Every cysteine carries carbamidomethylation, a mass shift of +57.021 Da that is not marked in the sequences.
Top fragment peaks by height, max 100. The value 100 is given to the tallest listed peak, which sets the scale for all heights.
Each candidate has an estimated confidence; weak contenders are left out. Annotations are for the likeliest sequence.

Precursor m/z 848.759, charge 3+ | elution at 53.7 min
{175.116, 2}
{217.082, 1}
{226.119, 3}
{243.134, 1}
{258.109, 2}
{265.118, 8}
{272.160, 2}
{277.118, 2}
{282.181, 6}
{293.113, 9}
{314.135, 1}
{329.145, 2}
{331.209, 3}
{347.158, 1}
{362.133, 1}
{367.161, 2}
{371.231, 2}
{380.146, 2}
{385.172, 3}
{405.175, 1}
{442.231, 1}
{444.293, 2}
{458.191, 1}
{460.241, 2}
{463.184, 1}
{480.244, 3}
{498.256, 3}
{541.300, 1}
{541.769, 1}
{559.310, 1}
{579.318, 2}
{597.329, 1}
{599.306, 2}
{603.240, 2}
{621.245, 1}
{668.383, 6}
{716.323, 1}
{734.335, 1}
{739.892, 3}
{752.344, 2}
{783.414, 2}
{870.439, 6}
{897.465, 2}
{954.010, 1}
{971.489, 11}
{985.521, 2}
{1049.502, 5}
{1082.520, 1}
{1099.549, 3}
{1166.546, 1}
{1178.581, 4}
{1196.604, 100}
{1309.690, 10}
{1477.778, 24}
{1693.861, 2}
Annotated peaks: y1 at 175.116, y3 at 331.209, y4 at 444.293, y6 at 668.383, y7 at 783.414, y8 at 870.439, y9 at 971.489, y10 at 1099.549, y11 at 1196.604, y12 at 1309.690, y14 at 1477.778, y16 at 1693.861, b2 at 293.113, b3 at 380.146, b7 at 752.344, y10-NH3 at 1082.520, y10-NH3++ at 541.769, y11-H2O at 1178.581, b3-H2O at 362.133, b4-H2O at 463.184, b6-H2O at 621.245, b7-H2O at 734.335, a2 at 265.118, internal ES at 217.082, internal PQ at 226.119, internal SAL at 272.160, internal PAL at 282.181, internal SEP at 314.135, internal STSA at 347.158, internal SALV at 371.231, internal SEPA at 385.172
Rank 1: YESTSALVSEPALPQTSDSHLGVR, near certain
Mods: none
Share of listed intensity explained: 84%
Cleavages seen: 15 of 23
Protein: Uncharacterized protein (SMACR_06650, A0A8S8ZYS5)
Position in protein: 536-559
Organism: Sordaria macrospora
Neutral mass: 2543.255 Da

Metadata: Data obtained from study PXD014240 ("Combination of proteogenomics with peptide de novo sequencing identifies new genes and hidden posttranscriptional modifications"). Organism of origin: Sordaria macrospora. Experimental condition: strain: R19027 (wild type); genotype: wild type; genome: PRJNA391581; material: mycelium; time: 7 days; medium: BMM liquid medium; method: trypsin digestion, pH 8. Digestion protease: trypsin.